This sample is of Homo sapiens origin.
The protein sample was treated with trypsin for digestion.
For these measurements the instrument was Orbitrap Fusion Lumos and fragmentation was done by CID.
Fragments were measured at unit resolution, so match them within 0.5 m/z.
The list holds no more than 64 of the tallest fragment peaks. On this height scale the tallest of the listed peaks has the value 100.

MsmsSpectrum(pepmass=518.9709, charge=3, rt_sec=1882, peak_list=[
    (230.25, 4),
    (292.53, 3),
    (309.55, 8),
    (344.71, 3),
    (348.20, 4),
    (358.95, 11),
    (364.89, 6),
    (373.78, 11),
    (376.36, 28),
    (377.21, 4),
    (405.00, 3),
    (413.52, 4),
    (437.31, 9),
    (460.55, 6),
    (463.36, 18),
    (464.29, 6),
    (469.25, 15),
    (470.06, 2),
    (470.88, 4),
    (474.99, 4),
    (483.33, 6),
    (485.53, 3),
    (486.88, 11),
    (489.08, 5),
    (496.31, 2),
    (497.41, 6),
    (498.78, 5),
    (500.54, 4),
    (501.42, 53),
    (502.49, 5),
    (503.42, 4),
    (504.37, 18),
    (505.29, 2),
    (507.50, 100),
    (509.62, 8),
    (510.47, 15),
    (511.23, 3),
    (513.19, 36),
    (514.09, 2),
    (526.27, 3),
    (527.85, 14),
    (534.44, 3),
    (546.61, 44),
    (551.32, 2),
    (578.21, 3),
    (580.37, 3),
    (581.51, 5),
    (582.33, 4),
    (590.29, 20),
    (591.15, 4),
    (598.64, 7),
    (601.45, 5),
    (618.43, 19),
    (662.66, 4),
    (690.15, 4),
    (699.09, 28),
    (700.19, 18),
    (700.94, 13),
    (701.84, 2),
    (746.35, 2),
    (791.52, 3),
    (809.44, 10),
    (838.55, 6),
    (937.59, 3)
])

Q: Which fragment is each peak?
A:
y4++	373.78
y1+	376.36
y1+ isotope	377.21
b7++	469.25
b3-H2O+	483.33
b3+	501.42
b3+ isotope	502.49
y2+	504.37
y2+ isotope	505.29
precursor-H2O+++	513.19
y7++	527.85
b9++	590.29
y3-NH3+	601.45
y3+	618.43
b6-H2O+	791.52
b6+	809.44
b7+	937.59

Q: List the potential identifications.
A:
1. [TMT6plex]-VATPPNQNQK[TMT6plex]: almost certain, 99%

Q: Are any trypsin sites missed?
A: There are none.

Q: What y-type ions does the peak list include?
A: y1, y2, y3, y4 and y7.

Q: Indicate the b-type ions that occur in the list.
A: b3, b6, b7 and b9.

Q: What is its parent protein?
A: Transmembrane protein 214 (TMEM214, Q6NUQ4), residues 95 to 104.